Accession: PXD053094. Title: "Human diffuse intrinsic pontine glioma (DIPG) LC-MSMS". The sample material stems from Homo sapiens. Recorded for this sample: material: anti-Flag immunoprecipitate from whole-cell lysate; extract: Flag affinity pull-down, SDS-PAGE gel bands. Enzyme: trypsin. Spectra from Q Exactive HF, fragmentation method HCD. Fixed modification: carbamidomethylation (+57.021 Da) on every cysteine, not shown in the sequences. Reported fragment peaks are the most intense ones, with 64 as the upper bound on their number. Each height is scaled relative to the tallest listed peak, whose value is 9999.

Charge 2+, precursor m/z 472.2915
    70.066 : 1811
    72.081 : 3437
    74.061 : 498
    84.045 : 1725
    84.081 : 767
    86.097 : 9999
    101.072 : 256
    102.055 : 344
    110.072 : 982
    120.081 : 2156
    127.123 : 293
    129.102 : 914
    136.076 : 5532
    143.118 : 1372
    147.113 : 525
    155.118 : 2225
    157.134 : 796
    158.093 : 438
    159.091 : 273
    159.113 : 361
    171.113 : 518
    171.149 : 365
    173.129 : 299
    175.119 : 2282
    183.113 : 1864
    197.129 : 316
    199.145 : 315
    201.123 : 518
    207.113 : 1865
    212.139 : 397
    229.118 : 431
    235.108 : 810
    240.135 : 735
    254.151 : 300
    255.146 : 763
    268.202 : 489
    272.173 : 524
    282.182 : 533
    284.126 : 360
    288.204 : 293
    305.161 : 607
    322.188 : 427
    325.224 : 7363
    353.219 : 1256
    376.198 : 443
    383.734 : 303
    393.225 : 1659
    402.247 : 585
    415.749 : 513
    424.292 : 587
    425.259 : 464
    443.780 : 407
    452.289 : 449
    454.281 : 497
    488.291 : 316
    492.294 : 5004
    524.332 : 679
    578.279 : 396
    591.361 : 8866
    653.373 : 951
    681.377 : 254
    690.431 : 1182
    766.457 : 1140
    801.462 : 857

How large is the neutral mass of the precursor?
Neutral mass = 2 × (m/z − 1.00728) = 942.568 Da.

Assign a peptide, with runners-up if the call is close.
1. GLT(-h2o)VVVAFR (high)

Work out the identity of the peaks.
86.097 = Imm-L/I | 591.361 = y5 | 325.224 = a4 | 492.294 = y4 | 72.081 = Imm-V | 175.119 = y1 | 155.118 = internal-T(-h2o)V-CO | 120.081 = Imm-F | 183.113 = internal-T(-h2o)V | 393.225 = y3 | 143.118 = a2 | 353.219 = b4 | 690.431 = y6 | 305.161 = y2-NH3 | 424.292 = a5 | 282.182 = internal-T(-h2o)VV | 171.113 = b2 | 452.289 = b5 | 376.198 = y3-NH3 | 158.093 = y1-NH3 | 322.188 = y2 | 443.780 = y8²⁺ | 171.149 = internal-VV-CO | 197.129 = internal-LT(-h2o) | 199.145 = internal-VV | 254.151 = b3

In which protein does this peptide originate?
Farnesyl pyrophosphate synthase (FDPS, P14324), residues 127 to 135.

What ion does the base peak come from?
m/z 86.097 = Imm-L/I; the immonium ion of leucine or isoleucine.

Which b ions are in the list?
b2, b3, b4 and b5.

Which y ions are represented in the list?
y1, y2, y3, y4, y5, y6 and y8.